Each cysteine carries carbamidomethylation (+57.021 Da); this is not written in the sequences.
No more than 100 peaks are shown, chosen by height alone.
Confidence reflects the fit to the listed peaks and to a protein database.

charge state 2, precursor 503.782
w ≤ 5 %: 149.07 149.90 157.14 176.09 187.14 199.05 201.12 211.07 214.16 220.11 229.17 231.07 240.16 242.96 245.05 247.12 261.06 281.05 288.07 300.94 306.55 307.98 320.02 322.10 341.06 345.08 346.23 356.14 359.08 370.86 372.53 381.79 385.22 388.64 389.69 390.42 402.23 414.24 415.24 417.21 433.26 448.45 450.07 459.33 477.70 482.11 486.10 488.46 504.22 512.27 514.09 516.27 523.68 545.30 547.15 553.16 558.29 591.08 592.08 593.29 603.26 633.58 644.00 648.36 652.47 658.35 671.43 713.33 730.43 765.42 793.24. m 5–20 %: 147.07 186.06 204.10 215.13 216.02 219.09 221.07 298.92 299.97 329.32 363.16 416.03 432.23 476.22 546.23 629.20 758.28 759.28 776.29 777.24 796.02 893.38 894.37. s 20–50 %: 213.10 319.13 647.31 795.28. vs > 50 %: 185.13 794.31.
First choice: IVFTNLDGK
Certainty: 0.99
Next best: none in contention
Modified residues: none; Explained intensity: 52%; Measured neutral mass: 1005.549 Da; Order taken from the database: none
Peak annotations: 794.31 (y7), 185.13 (a2), 795.28 (y7 13C), 213.10 (b2), 319.13 (y3), 647.31 (y6), 546.23 (y5), 893.38 (y8), 776.29 (y7-H2O), 204.10 (y2), 432.23 (y4), 147.07 (y1), 414.24 (y4-H2O), 648.36 (y6 13C), 558.29 (b5-NH3), 547.15 (y5 13C)

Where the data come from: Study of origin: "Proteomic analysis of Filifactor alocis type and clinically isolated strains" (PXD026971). The sample derives from Filifactor alocis. Conditions of this sample: material: cells; medium: fastidious anaerobe agar; time: 3 days; extract: tryptic digest (PreOmics iST). The digesting enzyme was trypsin. Precursors were fragmented using HCD; instrument: Orbitrap Fusion. Fragments were measured at unit resolution, so match them within 0.5 m/z.